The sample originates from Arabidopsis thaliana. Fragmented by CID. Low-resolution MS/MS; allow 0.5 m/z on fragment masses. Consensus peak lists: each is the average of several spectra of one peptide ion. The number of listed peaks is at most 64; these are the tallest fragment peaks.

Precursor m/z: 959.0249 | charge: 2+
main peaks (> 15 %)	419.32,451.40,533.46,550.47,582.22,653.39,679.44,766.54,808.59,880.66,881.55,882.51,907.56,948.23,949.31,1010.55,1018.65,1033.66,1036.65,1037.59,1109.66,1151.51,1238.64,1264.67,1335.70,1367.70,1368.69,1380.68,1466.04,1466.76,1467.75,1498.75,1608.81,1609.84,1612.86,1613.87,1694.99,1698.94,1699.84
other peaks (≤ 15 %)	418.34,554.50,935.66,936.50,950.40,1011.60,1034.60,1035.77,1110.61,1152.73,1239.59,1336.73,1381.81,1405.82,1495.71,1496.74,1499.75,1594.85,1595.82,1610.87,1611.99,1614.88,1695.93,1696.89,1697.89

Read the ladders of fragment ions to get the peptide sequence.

For the precursor at m/z 959.0249 in charge state 2+, the neutral mass is 1916.035 Da.

Start at 19.018 (water plus a proton) and follow the y series from the C-terminus:
y1 451.40: +432.38 = K(+304.21)
y2 550.47: +99.07 = V
y3 679.44: +128.97 = E
y4 808.59: +129.15 = E
y5 907.56: +98.97 = V
y6 1036.65: +129.09 = E
y7 1151.51: +114.86 = D
y8 1264.67: +113.16 = L/I
y9 1335.70: +71.03 = A
y10 1498.75: +163.05 = Y
Taking the last y ion from MH+ leaves 418.29 = N with the terminal +304.21

With a proton (1.007) as the starting point, the b ladder from the N-terminus reads:
b1 419.32: +418.31 = N with the terminal +304.21
b2 582.22: +162.90 = Y
b3 653.39: +71.17 = A
b4 766.54: +113.15 = L/I
b5 881.55: +115.01 = D
b6 1010.55: +129.00 = E
b7 1109.66: +99.11 = V
b8 1238.64: +128.98 = E
b9 1367.70: +129.06 = E
b10 1466.76: +99.06 = V
Between the last b ion and the whole peptide (MH+ - H2O): 432.27 = K(+304.21)

Peptide match [iTRAQ8plex]-NYALDEVEEVK[iTRAQ8plex]; calc. mass 1916.035 Da. The steps do not tell L from I, so the letters chosen there are not shown by the ladders.

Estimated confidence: almost certain, 99%
Fragment ions: 881.55 is b5; 451.40 is y1; 1036.65 is y6; 1466.76 is b10; 882.51 is b5 13C; 1367.70 is b9; 1467.75 is b10 13C; 1238.64 is b8; 1109.66 is b7; 653.39 is b3; 533.46 is y2-NH3; 582.22 is b2; 1010.55 is b6; 766.54 is b4; 419.32 is b1; 1368.69 is b9 13C; 1151.51 is y7; 550.47 is y2; 1498.75 is y10; 1335.70 is y9; 1037.59 is y6 13C; 1018.65 is y6-H2O; 1264.67 is y8; 808.59 is y4; 679.44 is y3; 907.56 is y5; 1110.61 is b7 13C; 1499.75 is y10 13C; 1336.73 is y9 13C; 1239.59 is b8 13C; 1011.60 is b6 13C; 554.50 is a2